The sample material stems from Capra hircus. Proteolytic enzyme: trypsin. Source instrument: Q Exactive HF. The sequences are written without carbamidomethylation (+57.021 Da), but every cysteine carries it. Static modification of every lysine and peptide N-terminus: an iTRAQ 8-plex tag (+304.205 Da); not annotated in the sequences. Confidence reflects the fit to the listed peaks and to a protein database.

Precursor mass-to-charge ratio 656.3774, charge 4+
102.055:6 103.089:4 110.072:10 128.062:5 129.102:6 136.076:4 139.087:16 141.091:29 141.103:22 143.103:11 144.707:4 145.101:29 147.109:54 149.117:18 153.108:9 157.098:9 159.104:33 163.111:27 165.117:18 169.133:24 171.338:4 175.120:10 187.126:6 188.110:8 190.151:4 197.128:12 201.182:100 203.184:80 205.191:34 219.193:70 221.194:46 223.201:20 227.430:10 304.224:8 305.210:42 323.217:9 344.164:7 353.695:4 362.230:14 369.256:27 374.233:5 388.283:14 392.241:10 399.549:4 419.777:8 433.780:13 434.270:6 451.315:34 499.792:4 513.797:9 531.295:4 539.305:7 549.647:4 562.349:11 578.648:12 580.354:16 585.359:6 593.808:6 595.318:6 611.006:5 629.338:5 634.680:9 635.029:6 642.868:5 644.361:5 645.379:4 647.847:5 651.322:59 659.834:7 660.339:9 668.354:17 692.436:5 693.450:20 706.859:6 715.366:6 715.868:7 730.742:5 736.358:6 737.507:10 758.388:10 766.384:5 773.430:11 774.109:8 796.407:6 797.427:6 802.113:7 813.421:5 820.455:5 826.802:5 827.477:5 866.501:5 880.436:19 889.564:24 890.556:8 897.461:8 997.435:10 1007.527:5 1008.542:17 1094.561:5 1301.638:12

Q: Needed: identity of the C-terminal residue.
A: Lysine, K.

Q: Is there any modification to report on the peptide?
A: Modifications to report: none.

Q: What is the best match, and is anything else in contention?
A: KECCDKPVLEK [99%]

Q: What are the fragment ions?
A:
  102.06 immonium E
  305.21 cleaved tag
  369.26 b1²⁺
  433.78 b2²⁺
  451.32 y1
  513.80 b3²⁺
  562.35 y2-H2O
  578.65 b6³⁺
  580.35 y2
  593.81 b4²⁺
  611.01 b7³⁺
  629.34 y10³⁺
  651.32 b5²⁺
  693.45 y3
  737.51 b1
  889.56 y5
  1301.64 b5

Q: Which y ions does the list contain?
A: y1, y2, y3, y5 and y10.

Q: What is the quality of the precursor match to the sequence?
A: From the calculated m/z, 656.3812, an error of -5.7 ppm follows.

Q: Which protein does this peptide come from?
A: Albumin (B3VHM9), residues 275 to 285; it is shared, with other genes numbering 1.

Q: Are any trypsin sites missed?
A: Missed cleavages: 1; C-terminal to K1.